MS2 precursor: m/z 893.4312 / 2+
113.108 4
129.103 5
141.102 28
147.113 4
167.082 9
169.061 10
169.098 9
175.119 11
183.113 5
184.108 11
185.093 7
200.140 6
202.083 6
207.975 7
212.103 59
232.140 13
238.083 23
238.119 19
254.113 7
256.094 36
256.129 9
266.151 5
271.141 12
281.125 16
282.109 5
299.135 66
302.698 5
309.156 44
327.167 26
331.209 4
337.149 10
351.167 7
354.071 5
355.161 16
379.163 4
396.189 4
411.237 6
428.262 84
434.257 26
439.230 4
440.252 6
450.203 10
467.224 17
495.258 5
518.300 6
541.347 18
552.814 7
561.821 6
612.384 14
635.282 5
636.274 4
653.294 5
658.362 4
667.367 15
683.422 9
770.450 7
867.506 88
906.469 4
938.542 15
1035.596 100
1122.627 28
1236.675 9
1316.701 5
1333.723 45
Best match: EGS[+79.9663]VPNSPAPSAALPVGR
Posterior probability: 0.99
Modifications: phosphorylation on S3
Formula: C73H121N22O28P
Calculated monoisotopic mass: 1784.8458 Da
Intensity explained: 84%
Bond coverage: 15 of 17
Annotated peaks:
113.108 4 ?
129.103 5 ?
141.102 28 PA-CO internal
147.113 4 ?
167.082 9 SP-H2O internal
169.061 10 b2-H2O
169.098 9 PA internal
175.119 11 y1
183.113 5 ?
184.108 11 PN-CO internal
185.093 7 SP internal
200.140 6 ?
202.083 6 NS internal
207.975 7 ?
212.103 59 PN internal
232.140 13 y2
238.083 23 ?
238.119 19 SPA-H2O internal
254.113 7 ?
256.094 36 b3-H3PO4
256.129 9 SPA internal
266.151 5 PAP internal
271.141 12 ?
281.125 16 PNS-H2O internal
282.109 5 ?
299.135 66 PNS internal
302.698 5 ?
309.156 44 ?
327.167 26 APSA internal
331.209 4 y3
337.149 10 ?
351.167 7 ?
354.071 5 b3
355.161 16 b4-H3PO4
379.163 4 ?
396.189 4 PNSP internal
411.237 6 y4-NH3
428.262 84 y4
434.257 26 y9^2
439.230 4 ?
440.252 6 PSAAL internal
450.203 10 ?
467.224 17 PNSPA internal
495.258 5 PAPSAA internal
518.300 6 y11^2
541.347 18 y5
552.814 7 y12-H2O^2
561.821 6 y12^2
612.384 14 y6
635.282 5 ?
636.274 4 ?
653.294 5 b7-H3PO4
658.362 4 y14-H2O^2
667.367 15 y14^2
683.422 9 y7
770.450 7 y8
867.506 88 y9
906.469 4 ?
938.542 15 y10
1035.596 100 y11
1122.627 28 y12
1236.675 9 y13
1316.701 5 y14-NH3
1333.723 45 y14

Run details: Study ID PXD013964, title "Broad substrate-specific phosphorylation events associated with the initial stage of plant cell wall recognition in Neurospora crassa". The material is from Neurospora crassa. The instrument was Q Exactive.